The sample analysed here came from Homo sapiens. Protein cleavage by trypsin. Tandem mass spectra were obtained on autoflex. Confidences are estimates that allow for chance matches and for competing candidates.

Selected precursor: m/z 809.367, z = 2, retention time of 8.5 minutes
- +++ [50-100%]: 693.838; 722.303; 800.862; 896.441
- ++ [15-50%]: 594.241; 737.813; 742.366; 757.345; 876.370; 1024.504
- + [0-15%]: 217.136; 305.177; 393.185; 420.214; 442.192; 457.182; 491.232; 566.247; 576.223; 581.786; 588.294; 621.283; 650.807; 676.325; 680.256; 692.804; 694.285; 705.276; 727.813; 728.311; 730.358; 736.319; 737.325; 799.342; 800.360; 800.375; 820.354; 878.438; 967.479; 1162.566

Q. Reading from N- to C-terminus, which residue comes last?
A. Lysine (K).

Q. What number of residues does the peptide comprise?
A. It has 17 residues.

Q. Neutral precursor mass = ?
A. In daltons, 1616.719, from (m/z − 1.00728) × 2.

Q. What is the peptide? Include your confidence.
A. C(cam)APQHGAPGPGPADASK (99%)

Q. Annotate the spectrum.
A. 305.177 (y3+); 442.192 (internal-PADAS); 457.182 (b4+); 491.232 (internal-PQHGA); 566.247 (a5+); 576.223 (b5-H2O+); 588.294 (y6+); 594.241 (b5+); 692.804 (b15++); 693.838 (y15++); 705.276 (b7-NH3+); 722.303 (b7+); 727.813 (b16-NH3++); 728.311 (b16-NH3++ iso1); 736.319 (b16++); 742.366 (y8+); 800.375 (precursor-H2O++); 800.862 (precursor-NH3++); 876.370 (b9+); 878.438 (y10-H2O+); 896.441 (y10+); 967.479 (y11+); 1024.504 (y12+)

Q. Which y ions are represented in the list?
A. y3, y6, y8, y10, y11, y12 and y15.